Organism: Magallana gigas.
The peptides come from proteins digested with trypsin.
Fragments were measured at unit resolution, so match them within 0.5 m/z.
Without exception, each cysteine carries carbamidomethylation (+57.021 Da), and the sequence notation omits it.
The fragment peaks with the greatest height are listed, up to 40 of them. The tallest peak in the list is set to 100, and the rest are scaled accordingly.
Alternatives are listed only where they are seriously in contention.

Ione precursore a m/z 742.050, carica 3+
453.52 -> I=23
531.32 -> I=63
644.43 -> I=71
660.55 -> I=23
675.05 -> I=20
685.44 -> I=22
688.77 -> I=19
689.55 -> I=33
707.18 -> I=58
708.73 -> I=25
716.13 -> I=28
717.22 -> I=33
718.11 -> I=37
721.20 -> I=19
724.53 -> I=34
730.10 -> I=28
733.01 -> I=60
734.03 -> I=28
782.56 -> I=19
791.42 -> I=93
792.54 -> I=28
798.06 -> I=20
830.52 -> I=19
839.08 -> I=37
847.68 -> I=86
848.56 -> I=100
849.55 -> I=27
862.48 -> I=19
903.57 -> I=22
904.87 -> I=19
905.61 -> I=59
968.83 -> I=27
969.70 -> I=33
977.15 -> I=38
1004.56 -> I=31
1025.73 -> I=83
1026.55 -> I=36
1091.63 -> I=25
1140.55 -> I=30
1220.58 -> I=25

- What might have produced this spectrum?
  - LHDINAQLVEDQGFLDQLR | 99%

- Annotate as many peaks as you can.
  y(4) at 531.32, y(5) at 644.43, y(6) at 791.42, y(7) at 848.56, y(9) at 1091.63, y(10) at 1220.58, y(11)^2+ at 660.55, b(8)^2+ at 453.52, b(9) at 1004.56, b(12)^2+ at 688.77, b(15)^2+ at 847.68, b(16)^2+ at 904.87, b(17)^2+ at 968.83, b(18)^2+ at 1025.73, y(7)-H2O at 830.52, y(12)^2+ or b(13)^2+ at 717.22, y(7) isotope at 849.55

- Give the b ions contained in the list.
  b8, b9, b12, b15, b16, b17 and b18.

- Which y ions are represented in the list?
  y4, y5, y6, y7, y9, y10 and y11.

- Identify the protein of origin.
  AP complex subunit beta (A0A8W8MUL7), residues 173 to 191; it is shared, with other genes numbering 1.

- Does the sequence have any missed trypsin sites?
  None present.